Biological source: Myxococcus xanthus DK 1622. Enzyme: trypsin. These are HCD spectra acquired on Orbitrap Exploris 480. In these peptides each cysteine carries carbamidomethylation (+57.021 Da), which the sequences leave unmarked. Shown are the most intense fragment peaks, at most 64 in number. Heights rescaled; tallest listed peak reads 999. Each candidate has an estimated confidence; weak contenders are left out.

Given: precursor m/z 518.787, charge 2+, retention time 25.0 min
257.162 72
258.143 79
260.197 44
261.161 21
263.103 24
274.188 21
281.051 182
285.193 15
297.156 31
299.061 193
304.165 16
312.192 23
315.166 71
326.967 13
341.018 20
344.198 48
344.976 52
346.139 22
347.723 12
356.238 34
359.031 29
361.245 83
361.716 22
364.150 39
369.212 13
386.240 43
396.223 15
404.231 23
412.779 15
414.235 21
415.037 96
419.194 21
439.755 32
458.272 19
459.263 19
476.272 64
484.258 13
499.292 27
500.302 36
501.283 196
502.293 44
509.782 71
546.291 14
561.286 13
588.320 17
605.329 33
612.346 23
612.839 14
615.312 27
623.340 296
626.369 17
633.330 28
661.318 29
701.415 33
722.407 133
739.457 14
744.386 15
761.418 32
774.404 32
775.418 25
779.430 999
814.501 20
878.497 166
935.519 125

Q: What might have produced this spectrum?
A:
1) TGVGVFDTLK - very strong, 99%

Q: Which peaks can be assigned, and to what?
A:
260.197  y2
361.245  y3
476.272  y4
623.340  y5
722.407  y6
779.430  y7
878.497  y8
439.755  y8^2
935.519  y9
258.143  b3
315.166  b4
414.235  b5
605.329  y5-18
761.418  y7-18
459.263  y9-18^2
297.156  b4-18
396.223  b5-18
386.240  a5
509.782  p-18^2
263.103  internal FD
304.165  internal GVF
346.139  internal FDT-18
364.150  internal FDT
419.194  internal GVFD

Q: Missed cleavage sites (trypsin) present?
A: It has none.

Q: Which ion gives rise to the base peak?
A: m/z 779.430 corresponds to y7, i.e. the last 7 residues (GVFDTLK), charge 1+.

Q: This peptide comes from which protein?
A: Mutual gliding-motility protein MglA (mglA, Q1DB04), residues 172 to 181.

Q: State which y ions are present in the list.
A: y2, y3, y4, y5, y6, y7, y8 and y9.